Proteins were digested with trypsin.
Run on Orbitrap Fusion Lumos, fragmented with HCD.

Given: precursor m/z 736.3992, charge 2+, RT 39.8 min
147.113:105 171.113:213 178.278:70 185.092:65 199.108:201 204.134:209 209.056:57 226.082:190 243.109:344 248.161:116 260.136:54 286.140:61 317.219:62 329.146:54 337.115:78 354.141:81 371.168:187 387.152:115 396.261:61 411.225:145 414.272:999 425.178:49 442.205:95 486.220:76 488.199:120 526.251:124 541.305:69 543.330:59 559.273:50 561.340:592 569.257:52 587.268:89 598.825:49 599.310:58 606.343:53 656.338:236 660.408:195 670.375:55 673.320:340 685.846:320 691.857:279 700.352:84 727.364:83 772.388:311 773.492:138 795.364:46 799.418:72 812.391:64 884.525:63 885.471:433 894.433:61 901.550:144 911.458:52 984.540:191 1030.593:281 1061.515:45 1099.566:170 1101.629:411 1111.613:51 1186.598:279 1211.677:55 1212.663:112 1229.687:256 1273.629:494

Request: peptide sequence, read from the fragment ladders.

The 2+ precursor at m/z 736.3992 corresponds to a neutral mass of 1470.784 Da.

y series, C-terminal residue first, counted from water plus a proton (19.018):
y1 147.113: +128.095 = K
y2 204.134: +57.021 = G
y3 317.219: +113.085 = L/I
y4 414.272: +97.053 = P
y5 561.340: +147.068 = F
y6 660.408: +99.068 = V
y7 773.492: +113.084 = L/I
y8 901.550: +128.058 = Q
y9 1030.593: +129.043 = E
y10 1101.629: +71.036 = A
y11 1229.687: +128.058 = Q
From the final y ion to the full peptide (MH+): 242.10 = tentatively N + Q, order unknown

The b series goes from the N-terminus, and its starting value is a proton (1.007):
b2 243.109: +242.102 = tentatively N + Q, order unknown
b3 371.168: +128.059 = Q
b4 442.205: +71.037 = A
b? 812.391: +370.186 = unidentified residues
b? 911.458: +99.067 = V

Partial sequence: [242.102 Da]QAEQLVFPLGK. L = Leu or Ile.

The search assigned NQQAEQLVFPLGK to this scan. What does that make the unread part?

NQ weighs 242.102, for the gap of 242.102.
Calculated mass 1470.783 Da; observed 1470.784 Da.

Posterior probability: 99%
Ion assignments: 147.11 y1+, 171.11 int LG, 204.13 y2+, 226.08 b2-NH3+, 243.11 b2+, 317.22 y3+, 329.15 int QAE, 354.14 b3-NH3+, 371.17 b3+, 396.26 y4-H2O+, 414.27 y4+, 425.18 b4-NH3+, 442.21 b4+, 561.34 y5+, 606.34 y11-H2O++, 660.41 y6+, 670.38 y12-H2O++, 773.49 y7+, 795.36 b7-NH3+, 812.39 b7+, 884.53 y8-NH3+, 894.43 b8-NH3+, 901.55 y8+, 911.46 b8+, 1030.59 y9+, 1101.63 y10+, 1211.68 y11-H2O+, 1212.66 y11-NH3+, 1229.69 y11+
Looks chimeric with: TPSSDVLVFDYTK, charge 2, m/z 736.37; its peaks: 199.11 b2+, 248.16 y2+, 286.14 b3+, 411.23 y3+, 488.20 b5+, 526.25 y4+, 587.27 b6+, 673.32 y5+, 700.35 b7+, 772.39 y6+, 799.42 b8+, 885.47 y7+, 984.54 y8+, 1061.52 b10+, 1099.57 y9+, 1186.60 y10+, 1273.63 y11+